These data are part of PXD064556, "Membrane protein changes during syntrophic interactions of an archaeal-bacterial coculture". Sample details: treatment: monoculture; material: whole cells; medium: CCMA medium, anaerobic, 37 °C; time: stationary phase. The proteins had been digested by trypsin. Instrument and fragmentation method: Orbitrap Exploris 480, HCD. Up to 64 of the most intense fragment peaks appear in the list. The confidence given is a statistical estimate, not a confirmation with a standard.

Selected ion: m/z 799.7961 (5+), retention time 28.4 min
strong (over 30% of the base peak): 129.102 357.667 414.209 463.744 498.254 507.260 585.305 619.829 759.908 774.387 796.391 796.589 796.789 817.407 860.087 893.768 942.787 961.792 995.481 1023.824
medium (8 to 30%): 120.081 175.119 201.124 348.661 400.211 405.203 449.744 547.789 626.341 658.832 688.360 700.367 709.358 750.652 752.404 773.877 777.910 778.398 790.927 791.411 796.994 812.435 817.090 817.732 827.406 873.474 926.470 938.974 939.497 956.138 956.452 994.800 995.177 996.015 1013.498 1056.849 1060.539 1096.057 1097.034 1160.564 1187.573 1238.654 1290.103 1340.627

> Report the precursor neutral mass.
Taking the proton mass 1.00728 off the m/z and then multiplying by 5 gives 3993.944 Da.

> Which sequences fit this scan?
M[+15.9949]KAEHTLVSVGFTEEEAENMLEKHPSELSVGEKHR - 99%

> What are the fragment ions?
- y1, 175.119
- y5, 626.341
- y7, 812.435
- y11, 1238.654
- y11^2, 619.829
- y12^2, 688.360
- y13^2, 752.404
- y15^2, 873.474
- y16^2, 938.974
- y17^2, 996.015
- y18^2, 1060.539
- y19^2, 1096.057
- y20^2, 1160.564
- y22^3, 860.087
- y23^3, 893.768
- y24^3, 942.787
- y25^3, 961.792
- y26^3, 994.800
- y27^3, 1023.824
- y28^3, 1056.849
- b6^2, 357.667
- b7, 827.406
- b7^2, 414.209
- b8, 926.470
- b8^2, 463.744
- b9, 1013.498
- b9^2, 507.260
- b11^2, 585.305
- b12^2, 658.832
- b13^2, 709.358
- b14^2, 773.877
- b6-18^2, 348.661
- b7-18^2, 405.203
- b9-18, 995.481
- b9-18^2, 498.254
- b10-18^2, 547.789
- b13-18^2, 700.367
- precursor-17^5, 796.391
- internal LS, 201.124
- imm F, 120.081
- precursor-17^5+i, 796.589
- precursor-17^5+2i, 796.789
- precursor-17^5+3i, 796.994

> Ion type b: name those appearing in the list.
b6, b7, b8, b9, b11, b12, b13 and b14.

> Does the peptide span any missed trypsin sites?
3 (after K2, K23 and K33).

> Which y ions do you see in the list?
y1, y5, y7, y11, y12, y13, y15, y16, y17, y18, y19, y20, y22, y23, y24, y25, y26, y27 and y28.